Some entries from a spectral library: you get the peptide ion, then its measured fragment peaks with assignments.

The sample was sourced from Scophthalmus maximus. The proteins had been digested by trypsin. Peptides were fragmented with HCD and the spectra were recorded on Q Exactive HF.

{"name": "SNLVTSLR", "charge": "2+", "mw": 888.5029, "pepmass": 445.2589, "mass": [115.050,120.081,129.102,130.086,136.075,143.118,147.113,157.061,158.092,167.045,173.129,174.088,175.119,183.113,184.071,185.055,185.165,197.128,200.139,201.124,202.058,202.063,202.082,213.160,215.139,228.135,243.136,260.197,270.145,271.177,282.181,287.170,288.205,297.157,298.141,315.166,335.714,351.203,358.211,369.213,373.181,375.236,377.201,397.213,414.237,427.741,432.257,455.237,459.260,476.283,532.309,533.313,557.335,575.351,593.267,625.321,645.394,646.397,650.363,688.281,688.435,689.451,779.412,813.457], "RelativeIntensity": [6,5,5,2,6,2,5,9,2,5,5,7,11,2,2,12,7,3,4,3,2,1,88,3,5,2,2,2,13,2,2,4,2,2,3,25,1,2,2,23,4,8,2,2,2,2,3,2,2,100,2,3,2,75,5,2,2,5,2,2,47,12,2,2], "assignment": ["","","","","","","","","y1-17","","VT-28 internal","a2","y1","VT-18 internal","b2-18","b2-17","LV-28 internal","","NL-28 internal","VT internal","","","b2","LV internal","","NL internal","","","","y2-17","","a3","y2","b3-18","b3-17","b3","y6-18^2","","y3-17","","","y3","","b4-17","b4","","","","y4-17","y4","","","y5-18","y5","","","","","","","y6","","",""]}
Conf.: very strong, 99%

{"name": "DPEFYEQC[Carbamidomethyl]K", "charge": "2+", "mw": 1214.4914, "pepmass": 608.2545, "mass": [110.071,120.081,125.071,129.102,130.086,133.043,136.076,147.113,167.081,173.092,175.119,185.092,185.165,186.123,187.144,195.077,196.060,199.108,200.140,201.124,213.087,227.103,228.134,231.113,249.124,277.119,293.113,307.095,307.143,314.136,324.118,342.130,343.129,374.172,384.155,417.190,418.177,421.174,422.172,435.201,461.203,489.198,523.294,529.215,541.738,546.235,550.739,564.244,590.727,599.288,599.808,646.321,652.265,727.308,760.361,781.310,857.352,874.376,889.401,985.408,988.470,1002.474,1003.418,1102.512], "RelativeIntensity": [8,13,5,18,7,5,27,12,6,4,5,70,4,4,7,15,5,12,4,4,54,19,19,5,6,4,4,6,35,5,12,78,7,5,6,12,14,4,4,17,9,16,5,4,5,14,32,38,5,5,5,4,5,97,12,4,4,100,16,18,14,4,49,6], "assignment": ["","F immonium","","y1-18","y1-17","C(cam) immonium","Y immonium","y1","","","","a2","","","","b2-18","","PE-28 internal","","","b2","PE internal","","","EF-28 internal","EF internal","YE internal","","y2","a3","b3-18","b3","","PEF internal","","y3-18","y3-17","YEQ internal","","y3","a4","b4","","","y8-18^2","y4-18","y8^2","y4","","","","","b5","y5","","b6","y6-17","y6","","y7-18","","","y7",""]}
Conf.: very strong, 99%